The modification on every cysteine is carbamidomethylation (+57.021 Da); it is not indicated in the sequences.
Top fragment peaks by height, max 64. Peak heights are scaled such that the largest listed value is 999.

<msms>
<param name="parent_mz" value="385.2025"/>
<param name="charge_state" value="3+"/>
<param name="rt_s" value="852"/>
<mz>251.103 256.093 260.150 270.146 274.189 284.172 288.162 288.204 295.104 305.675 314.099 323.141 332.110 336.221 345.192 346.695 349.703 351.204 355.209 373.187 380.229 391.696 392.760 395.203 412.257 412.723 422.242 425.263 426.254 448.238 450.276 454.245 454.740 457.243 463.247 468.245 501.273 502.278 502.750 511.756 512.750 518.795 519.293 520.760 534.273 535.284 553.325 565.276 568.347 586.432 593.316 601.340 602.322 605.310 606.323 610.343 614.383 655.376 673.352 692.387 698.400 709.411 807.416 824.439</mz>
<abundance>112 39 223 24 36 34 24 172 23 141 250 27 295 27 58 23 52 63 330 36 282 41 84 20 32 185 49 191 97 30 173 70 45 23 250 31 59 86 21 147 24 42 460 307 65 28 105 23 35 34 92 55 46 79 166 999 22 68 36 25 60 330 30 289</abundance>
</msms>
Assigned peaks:
- 288.204: y2 +LR
- 425.263: y3 +H
- 553.325: y4 +Q
- 610.343: y5 +G
- 305.675: y5++
- 709.411: y6 +V
- 355.209: y6++
- 824.439: y7 +D
- 412.723: y7++
- 463.247: y8++ +T
- 520.760: y9++ +D
- 593.316: y5-NH3
- 692.387: y6-NH3
- 346.695: y6-NH3++
- 807.416: y7-NH3
- 454.245: y8-H2O++
- 511.756: y9-H2O++
- 314.099: int DTD-H2O
- 332.110: int DTD
Match: IDTDVGQHLR
Probability correct: 0.99
Mods: none; Theoretical neutral mass: 1152.5887 Da; Precursor mass error: -2.7 ppm; Bond coverage: 8 of 9; Protein: histidine kinase (MXAN_4432, Q1D420); Species: Myxococcus xanthus

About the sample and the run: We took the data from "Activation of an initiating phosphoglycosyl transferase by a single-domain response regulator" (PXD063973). Species of origin: Myxococcus xanthus DK 1622. Conditions of this sample: strain: DK1622 background; material: cells. Peptides were produced with trypsin as the protease. Fragment spectra were generated by HCD and measured on Orbitrap Exploris 480.